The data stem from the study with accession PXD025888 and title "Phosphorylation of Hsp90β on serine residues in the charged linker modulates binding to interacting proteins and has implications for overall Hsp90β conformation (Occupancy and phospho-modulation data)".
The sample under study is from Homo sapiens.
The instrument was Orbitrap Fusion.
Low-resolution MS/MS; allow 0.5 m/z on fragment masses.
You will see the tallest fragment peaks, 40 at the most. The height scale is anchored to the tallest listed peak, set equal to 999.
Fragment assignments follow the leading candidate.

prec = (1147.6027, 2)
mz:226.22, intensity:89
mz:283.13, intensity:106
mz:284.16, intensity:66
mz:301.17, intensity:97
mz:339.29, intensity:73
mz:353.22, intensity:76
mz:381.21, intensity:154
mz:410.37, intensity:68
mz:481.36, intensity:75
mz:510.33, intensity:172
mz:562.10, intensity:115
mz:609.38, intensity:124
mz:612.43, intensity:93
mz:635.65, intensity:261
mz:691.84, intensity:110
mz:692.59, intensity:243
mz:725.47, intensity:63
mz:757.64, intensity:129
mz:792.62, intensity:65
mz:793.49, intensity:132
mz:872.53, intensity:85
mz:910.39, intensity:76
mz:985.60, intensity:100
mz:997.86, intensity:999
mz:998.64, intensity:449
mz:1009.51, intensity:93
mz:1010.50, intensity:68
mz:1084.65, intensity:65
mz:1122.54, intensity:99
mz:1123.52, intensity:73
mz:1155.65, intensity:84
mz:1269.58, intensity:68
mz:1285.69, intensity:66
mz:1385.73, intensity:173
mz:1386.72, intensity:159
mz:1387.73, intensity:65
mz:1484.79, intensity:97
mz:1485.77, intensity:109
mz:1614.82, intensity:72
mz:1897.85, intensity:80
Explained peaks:
y2 +AK(+8): 226.22
y3 +I: 339.29
y4 +A: 410.37
y5 +A: 481.36
y6 +M: 612.43
y7 +I: 725.47
y8 +F: 872.53
y9 +L: 985.60
y10 +V: 1084.65
y11 +A: 1155.65
y13 +TE: 1385.73
y14 +V: 1484.79
y18^2+: 997.86
b3 +EGN: 301.17
b3-H2O: 283.13
b4-NH3: 381.21
b7-NH3: 793.49
b10-NH3: 1122.54
b10-NH3 M+1: 1123.52
y13 M+1: 1386.72
y14 M+1: 1485.77
First choice: EGNPPWEVTEAVLFIMAAIAK(+8) (confidence 0.99)
Modifications: a heavy SILAC label on K21 | Calculated mass: 2293.1908 Da | Error: +0.0 ppm | Observed mass: 2293.191 Da | Order not shown by the fragments: E1-N3, P4-E7, T9-E10, A20-K21